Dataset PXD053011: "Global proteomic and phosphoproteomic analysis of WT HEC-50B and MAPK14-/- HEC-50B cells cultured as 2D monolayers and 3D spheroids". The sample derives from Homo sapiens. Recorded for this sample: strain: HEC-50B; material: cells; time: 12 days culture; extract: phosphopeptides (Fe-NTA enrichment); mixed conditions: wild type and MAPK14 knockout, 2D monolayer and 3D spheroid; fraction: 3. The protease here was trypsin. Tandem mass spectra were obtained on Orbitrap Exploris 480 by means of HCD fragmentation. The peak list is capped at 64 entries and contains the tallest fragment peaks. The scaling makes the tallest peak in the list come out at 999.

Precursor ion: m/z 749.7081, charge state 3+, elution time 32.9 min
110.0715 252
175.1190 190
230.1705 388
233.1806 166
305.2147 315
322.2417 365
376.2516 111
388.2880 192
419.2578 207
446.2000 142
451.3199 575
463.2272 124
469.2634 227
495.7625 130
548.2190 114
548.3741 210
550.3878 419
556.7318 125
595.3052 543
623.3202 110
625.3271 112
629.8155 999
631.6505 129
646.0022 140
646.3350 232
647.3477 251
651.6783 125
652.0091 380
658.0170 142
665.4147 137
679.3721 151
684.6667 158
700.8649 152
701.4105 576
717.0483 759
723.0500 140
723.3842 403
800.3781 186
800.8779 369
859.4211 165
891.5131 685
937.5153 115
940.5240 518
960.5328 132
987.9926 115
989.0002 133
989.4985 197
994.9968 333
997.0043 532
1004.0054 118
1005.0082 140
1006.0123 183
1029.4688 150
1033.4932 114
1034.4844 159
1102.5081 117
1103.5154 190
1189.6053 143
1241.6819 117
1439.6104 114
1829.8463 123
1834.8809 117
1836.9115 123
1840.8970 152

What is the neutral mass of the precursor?
A neutral mass of 2246.102 Da follows from (m/z − 1.00728) × 3.

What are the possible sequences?
[+304.2071]-AQYNRHDS[+79.9663]PEDVK[+304.2071]
Confidence in the match: confident
Runners-up: none

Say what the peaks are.
y1 (451.3199) | y2 (550.3878) | y3 (665.4147) | y5 (891.5131) | b1 (376.2516) | b5 (937.5153) | b5^2 (469.2634) | b7 (1189.6053) | b7^2 (595.3052) | y6-98 (960.5328) | b8-98^2 (629.8155) | b11-98^2 (800.3781) | precursor-98^3 (717.0483) | Imm-H (110.0715) | intact tag (305.2147)

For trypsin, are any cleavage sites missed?
1; cleavage was missed after R5.

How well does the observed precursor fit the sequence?
Computed m/z 749.7065, giving +2.1 ppm error.

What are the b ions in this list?
b1, b5 and b7.